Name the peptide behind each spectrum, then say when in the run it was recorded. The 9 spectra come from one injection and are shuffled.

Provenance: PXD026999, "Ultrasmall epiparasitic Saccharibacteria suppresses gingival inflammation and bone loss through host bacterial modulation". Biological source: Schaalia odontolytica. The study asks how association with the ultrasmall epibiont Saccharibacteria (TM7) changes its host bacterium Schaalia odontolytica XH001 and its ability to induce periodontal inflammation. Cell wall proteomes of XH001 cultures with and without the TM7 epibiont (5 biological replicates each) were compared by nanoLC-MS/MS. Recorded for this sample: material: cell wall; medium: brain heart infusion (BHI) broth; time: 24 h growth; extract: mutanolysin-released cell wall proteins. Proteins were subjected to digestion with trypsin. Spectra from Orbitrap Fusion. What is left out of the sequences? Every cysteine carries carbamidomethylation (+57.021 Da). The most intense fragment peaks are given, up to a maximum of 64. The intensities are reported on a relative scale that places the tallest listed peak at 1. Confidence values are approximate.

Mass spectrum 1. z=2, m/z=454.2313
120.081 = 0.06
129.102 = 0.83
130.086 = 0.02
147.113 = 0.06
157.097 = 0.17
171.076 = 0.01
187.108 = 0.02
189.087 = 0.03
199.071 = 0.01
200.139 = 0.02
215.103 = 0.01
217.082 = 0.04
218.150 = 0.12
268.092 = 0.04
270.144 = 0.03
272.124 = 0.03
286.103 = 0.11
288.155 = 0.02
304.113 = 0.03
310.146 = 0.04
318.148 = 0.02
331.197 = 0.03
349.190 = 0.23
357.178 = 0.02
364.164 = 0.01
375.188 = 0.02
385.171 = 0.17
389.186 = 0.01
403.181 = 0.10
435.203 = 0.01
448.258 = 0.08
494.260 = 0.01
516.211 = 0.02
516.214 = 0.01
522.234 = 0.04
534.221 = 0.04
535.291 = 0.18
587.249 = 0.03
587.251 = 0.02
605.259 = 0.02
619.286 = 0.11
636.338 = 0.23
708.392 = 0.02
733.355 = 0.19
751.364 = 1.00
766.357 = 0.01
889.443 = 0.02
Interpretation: GVDTSVMAK
Assignment confidence: confident
Fragment assignments: 147.113 [y1 +K] | 218.150 [y2 +A] | 349.190 [y3 +M] | 448.258 [y4 +V] | 535.291 [y5 +S] | 636.338 [y6 +T] | 751.364 [y7 +D] | 157.097 [b2 +GV] | 272.124 [b3 +D] | 130.086 [y1-NH3] | 200.139 [y2-H2O] | 733.355 [y7-H2O] | 129.102 [a2] | 171.076 [internal TS-H2O] | 187.108 [internal SV] | 189.087 [internal TS] | 199.071 [internal DT-H2O] | 215.103 [internal VD] | 217.082 [internal DT] | 270.144 [internal TSV-H2O] | 286.103 [internal DTS-H2O] | 288.155 [internal TSV] | 304.113 [internal DTS] | 318.148 [internal SVM] | 389.186 [internal SVMA] | 403.181 [internal VDTS]
RT (min): 138.2

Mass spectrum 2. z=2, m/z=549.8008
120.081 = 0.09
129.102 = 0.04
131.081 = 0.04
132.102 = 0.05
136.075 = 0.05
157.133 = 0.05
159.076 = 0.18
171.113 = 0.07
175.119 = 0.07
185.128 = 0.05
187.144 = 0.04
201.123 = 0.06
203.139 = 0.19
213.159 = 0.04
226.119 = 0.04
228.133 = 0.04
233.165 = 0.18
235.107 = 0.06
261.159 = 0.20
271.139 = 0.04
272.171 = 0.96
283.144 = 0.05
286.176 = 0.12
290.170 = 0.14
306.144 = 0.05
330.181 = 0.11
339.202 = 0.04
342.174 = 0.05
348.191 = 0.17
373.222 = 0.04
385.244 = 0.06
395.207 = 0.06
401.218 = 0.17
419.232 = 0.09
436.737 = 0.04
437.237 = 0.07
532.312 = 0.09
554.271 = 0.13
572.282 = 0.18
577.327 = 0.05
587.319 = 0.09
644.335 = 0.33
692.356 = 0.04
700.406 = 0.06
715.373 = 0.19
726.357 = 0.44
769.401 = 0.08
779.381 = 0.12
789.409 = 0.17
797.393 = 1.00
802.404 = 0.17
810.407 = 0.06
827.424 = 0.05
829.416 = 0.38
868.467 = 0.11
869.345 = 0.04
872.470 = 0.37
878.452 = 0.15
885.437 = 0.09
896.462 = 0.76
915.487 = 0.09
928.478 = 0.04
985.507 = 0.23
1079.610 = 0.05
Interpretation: IGVNAGSLDPR
Assignment confidence: confident
Fragment assignments: 175.119 [y1 +R] | 272.171 [y2 +P] | 587.319 [y5 +SLD] | 644.335 [y6 +G] | 715.373 [y7 +A] | 829.416 [y8 +N] | 928.478 [y9 +V] | 985.507 [y10 +G] | 171.113 [b2 +IG] | 827.424 [b9] | 271.139 [internal GVN] | 342.174 [internal GVNA]
RT (min): 152.1

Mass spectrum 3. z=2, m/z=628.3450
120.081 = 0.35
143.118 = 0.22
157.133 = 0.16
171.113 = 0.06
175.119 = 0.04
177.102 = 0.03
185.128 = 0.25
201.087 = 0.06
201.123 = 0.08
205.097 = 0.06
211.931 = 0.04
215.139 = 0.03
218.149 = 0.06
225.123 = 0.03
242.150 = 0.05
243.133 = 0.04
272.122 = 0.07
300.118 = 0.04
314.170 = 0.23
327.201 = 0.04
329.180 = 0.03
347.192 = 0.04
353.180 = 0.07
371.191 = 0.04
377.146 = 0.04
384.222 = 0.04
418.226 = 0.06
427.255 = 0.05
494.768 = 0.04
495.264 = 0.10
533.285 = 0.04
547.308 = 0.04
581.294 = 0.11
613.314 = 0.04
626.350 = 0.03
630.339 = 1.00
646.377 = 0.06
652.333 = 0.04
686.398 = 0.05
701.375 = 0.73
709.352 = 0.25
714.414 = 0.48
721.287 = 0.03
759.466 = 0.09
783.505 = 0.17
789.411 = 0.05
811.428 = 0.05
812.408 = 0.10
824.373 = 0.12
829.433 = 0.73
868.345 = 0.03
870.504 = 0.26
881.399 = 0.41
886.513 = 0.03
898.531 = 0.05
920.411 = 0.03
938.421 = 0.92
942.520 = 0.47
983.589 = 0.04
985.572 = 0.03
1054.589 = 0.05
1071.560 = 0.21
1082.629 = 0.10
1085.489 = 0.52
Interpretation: ALELQAPGVMAR
Assignment confidence: confident
Fragment assignments: 175.119 [y1 +R] | 533.285 [y5] | 630.339 [y6 +P] | 701.375 [y7 +A] | 829.433 [y8 +Q] | 942.520 [y9 +L] | 1071.560 [y10 +E] | 185.128 [b2 +AL] | 314.170 [b3 +E] | 427.255 [b4 +L] | 626.350 [b6 +QA] | 613.314 [y6-NH3] | 812.408 [y8-NH3] | 157.133 [a2] | 215.139 [internal LE-CO] | 225.123 [internal LE-H2O] | 242.150 [internal LQ] | 243.133 [internal LE] | 353.180 [internal ELQ-H2O] | 371.191 [internal ELQ]
RT (min): 154.9

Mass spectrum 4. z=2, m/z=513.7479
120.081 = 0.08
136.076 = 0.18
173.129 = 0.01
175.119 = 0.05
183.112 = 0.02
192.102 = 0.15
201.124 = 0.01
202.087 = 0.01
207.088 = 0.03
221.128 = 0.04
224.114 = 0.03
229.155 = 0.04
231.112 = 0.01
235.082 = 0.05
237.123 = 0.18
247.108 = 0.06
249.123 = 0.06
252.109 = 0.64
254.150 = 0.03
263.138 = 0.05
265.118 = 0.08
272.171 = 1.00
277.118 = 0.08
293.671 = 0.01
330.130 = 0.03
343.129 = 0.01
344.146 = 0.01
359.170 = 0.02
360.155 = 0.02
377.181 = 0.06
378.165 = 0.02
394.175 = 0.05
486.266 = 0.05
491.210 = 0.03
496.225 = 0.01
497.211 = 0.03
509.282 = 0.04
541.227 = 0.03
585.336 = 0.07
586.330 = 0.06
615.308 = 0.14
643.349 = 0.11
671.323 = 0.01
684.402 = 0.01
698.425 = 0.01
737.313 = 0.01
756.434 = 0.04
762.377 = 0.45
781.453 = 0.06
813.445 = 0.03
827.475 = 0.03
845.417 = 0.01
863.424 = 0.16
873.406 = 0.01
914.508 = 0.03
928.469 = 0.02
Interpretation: YTFEVDPR
Assignment confidence: confident
Fragment assignments: 175.119 [y1 +R] | 272.171 [y2 +P] | 486.266 [y4 +VD] | 615.308 [y5 +E] | 762.377 [y6 +F] | 863.424 [y7 +T] | 265.118 [b2 +YT] | 541.227 [b4 +FE] | 845.417 [y7-H2O] | 247.108 [b2-H2O] | 394.175 [b3-H2O] | 737.313 [b6-H2O] | 237.123 [a2] | 221.128 [internal TF-CO] | 231.112 [internal TF-H2O] | 249.123 [internal TF] | 277.118 [internal FE] | 344.146 [internal EVD] | 360.155 [internal TFE-H2O] | 378.165 [internal TFE] | 491.210 [internal FEVD] | 120.081 [immonium F] | 136.076 [immonium Y]
RT (min): 151.4

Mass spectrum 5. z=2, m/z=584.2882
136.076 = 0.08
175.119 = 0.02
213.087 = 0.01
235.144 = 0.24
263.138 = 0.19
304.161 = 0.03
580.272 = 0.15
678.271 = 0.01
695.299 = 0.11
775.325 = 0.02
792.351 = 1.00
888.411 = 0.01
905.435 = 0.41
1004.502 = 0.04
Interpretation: YVLPDFEER
Assignment confidence: confident
Fragment assignments: 175.119 [y1 +R] | 304.161 [y2 +E] | 580.272 [y4 +FE] | 695.299 [y5 +D] | 792.351 [y6 +P] | 905.435 [y7 +L] | 1004.502 [y8 +V] | 263.138 [b2 +YV] | 678.271 [y5-NH3] | 775.325 [y6-NH3] | 888.411 [y7-NH3] | 235.144 [a2] | 213.087 [internal PD] | 136.076 [immonium Y]
RT (min): 157.1

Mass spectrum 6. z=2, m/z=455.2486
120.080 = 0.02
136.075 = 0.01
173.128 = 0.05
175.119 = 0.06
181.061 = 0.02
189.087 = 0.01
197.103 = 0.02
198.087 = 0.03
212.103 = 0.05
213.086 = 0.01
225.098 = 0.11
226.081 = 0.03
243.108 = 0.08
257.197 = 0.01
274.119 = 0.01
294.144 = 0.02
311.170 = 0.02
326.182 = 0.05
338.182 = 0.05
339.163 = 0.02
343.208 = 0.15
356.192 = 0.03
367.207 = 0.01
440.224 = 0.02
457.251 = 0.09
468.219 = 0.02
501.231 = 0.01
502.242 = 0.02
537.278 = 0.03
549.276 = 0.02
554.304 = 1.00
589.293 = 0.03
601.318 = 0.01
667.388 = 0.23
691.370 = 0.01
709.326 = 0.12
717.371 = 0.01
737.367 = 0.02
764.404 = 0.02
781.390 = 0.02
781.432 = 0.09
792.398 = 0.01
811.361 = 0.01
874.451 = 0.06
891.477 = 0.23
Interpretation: QNLPNPAR
Assignment confidence: confident
Fragment assignments: 175.119 [y1 +R] | 343.208 [y3 +PA] | 457.251 [y4 +N] | 554.304 [y5 +P] | 667.388 [y6 +L] | 781.432 [y7 +N] | 243.108 [b2 +QN] | 356.192 [b3 +L] | 326.182 [y3-NH3] | 440.224 [y4-NH3] | 537.278 [y5-NH3] | 764.404 [y7-NH3] | 225.098 [b2-H2O] | 226.081 [b2-NH3] | 338.182 [b3-H2O] | 339.163 [b3-NH3] | 549.276 [b5-H2O] | 717.371 [b7-H2O] | 212.103 [internal PN]
RT (min): 130.7

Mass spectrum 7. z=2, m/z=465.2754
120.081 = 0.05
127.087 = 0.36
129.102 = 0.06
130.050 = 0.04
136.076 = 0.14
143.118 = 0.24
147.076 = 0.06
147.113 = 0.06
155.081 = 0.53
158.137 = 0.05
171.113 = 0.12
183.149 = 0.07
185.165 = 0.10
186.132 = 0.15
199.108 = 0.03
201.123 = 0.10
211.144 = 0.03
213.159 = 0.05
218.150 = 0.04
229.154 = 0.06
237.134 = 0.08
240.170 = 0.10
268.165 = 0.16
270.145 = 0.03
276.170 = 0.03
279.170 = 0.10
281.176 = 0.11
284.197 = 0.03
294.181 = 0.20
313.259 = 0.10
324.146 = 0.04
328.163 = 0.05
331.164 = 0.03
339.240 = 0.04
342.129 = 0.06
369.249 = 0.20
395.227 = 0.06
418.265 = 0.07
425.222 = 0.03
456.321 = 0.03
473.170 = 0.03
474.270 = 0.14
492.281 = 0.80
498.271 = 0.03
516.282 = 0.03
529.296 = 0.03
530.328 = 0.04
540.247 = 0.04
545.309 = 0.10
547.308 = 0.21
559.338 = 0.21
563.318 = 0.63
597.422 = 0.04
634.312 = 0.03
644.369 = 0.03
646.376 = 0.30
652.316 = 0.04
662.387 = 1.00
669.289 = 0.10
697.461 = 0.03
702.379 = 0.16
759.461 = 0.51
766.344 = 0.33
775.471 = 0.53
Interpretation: GPIVAPTFK
Assignment confidence: confident
Fragment assignments: 147.113 [y1 +K] | 294.181 [y2 +F] | 395.227 [y3 +T] | 492.281 [y4 +P] | 563.318 [y5 +A] | 662.387 [y6 +V] | 775.471 [y7 +I] | 155.081 [b2 +GP] | 268.165 [b3 +I] | 129.102 [y1-H2O] | 276.170 [y2-H2O] | 474.270 [y4-H2O] | 545.309 [y5-H2O] | 127.087 [a2] | 240.170 [a3] | 143.118 [internal VA-CO] | 171.113 [internal VA] | 183.149 [internal PI-CO] | 185.165 [internal IV-CO] | 199.108 [internal PT] | 211.144 [internal PI] | 213.159 [internal IV] | 270.145 [internal APT] | 284.197 [internal IVA] | 120.081 [immonium F]
RT (min): 153.8

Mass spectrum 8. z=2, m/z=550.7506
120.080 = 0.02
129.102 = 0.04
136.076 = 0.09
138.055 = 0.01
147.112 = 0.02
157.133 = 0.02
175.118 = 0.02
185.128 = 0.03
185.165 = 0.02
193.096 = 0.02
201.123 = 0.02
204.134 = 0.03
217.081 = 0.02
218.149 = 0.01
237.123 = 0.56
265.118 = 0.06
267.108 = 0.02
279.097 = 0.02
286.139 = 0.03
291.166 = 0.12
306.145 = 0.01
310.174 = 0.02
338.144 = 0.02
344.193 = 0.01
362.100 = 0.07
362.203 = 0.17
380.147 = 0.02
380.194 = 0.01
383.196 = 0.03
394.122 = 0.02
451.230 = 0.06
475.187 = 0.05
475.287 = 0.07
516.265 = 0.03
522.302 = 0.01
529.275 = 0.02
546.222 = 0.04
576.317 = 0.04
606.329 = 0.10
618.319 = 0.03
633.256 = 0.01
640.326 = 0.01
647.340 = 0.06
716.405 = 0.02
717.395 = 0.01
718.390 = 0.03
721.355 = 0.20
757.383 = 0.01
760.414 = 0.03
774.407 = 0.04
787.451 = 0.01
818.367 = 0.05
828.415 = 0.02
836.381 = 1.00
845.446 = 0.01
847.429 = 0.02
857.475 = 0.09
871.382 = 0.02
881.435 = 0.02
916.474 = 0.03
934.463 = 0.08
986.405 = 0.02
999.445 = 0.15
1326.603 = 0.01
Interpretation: TYDDMIASGK
Assignment confidence: confident
Fragment assignments: 147.112 [y1 +K] | 204.134 [y2 +G] | 291.166 [y3 +S] | 362.203 [y4 +A] | 475.287 [y5 +I] | 606.329 [y6 +M] | 721.355 [y7 +D] | 836.381 [y8 +D] | 999.445 [y9 +Y] | 265.118 [b2 +TY] | 380.147 [b3 +D] | 129.102 [y1-H2O] | 344.193 [y4-H2O] | 818.367 [y8-H2O] | 237.123 [a2] | 157.133 [internal IA-CO] | 185.128 [internal IA] | 279.097 [internal YD] | 362.100 [internal DDM] | 394.122 [internal YDD] | 475.187 [internal DDMI] | 136.076 [immonium Y]
RT (min): 141.3

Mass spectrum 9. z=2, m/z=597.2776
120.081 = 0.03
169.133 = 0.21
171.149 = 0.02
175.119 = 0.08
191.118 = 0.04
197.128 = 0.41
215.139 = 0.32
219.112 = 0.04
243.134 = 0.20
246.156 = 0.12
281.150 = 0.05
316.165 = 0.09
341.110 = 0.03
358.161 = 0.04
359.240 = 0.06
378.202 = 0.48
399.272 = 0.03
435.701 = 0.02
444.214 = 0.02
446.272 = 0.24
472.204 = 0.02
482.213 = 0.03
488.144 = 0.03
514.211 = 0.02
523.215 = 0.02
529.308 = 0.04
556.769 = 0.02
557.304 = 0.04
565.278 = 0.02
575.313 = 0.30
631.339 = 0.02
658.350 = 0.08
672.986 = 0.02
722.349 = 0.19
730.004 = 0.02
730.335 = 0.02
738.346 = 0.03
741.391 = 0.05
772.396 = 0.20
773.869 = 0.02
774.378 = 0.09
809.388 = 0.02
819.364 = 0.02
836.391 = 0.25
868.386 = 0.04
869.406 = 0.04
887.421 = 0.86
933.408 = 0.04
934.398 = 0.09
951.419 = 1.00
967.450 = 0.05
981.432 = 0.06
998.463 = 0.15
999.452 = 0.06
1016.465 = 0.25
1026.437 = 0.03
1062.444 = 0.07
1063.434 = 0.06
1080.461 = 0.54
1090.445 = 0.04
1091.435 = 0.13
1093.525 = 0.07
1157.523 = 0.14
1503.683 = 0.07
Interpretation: IEDNM[Oxidation]ESIAR
Assignment confidence: confident
Fragment assignments: 175.119 [y1 +R] | 246.156 [y2 +A] | 359.240 [y3 +I] | 446.272 [y4 +S] | 575.313 [y5 +E] | 722.349 [y6 +M[Oxidation]] | 836.391 [y7 +N] | 951.419 [y8 +D] | 1080.461 [y9 +E] | 243.134 [b2 +IE] | 358.161 [b3 +D] | 472.204 [b4 +N] | 557.304 [y5-H2O] | 658.350 [y6-CH4SO] | 772.396 [y7-CH4SO] | 819.364 [y7-NH3] | 887.421 [y8-CH4SO] | 933.408 [y8-H2O] | 934.398 [y8-NH3] | 1016.465 [y9-CH4SO] | 1062.444 [y9-H2O] | 1063.434 [y9-NH3] | 215.139 [a2] | 565.278 [parent-CH4SO++]
RT (min): 130.2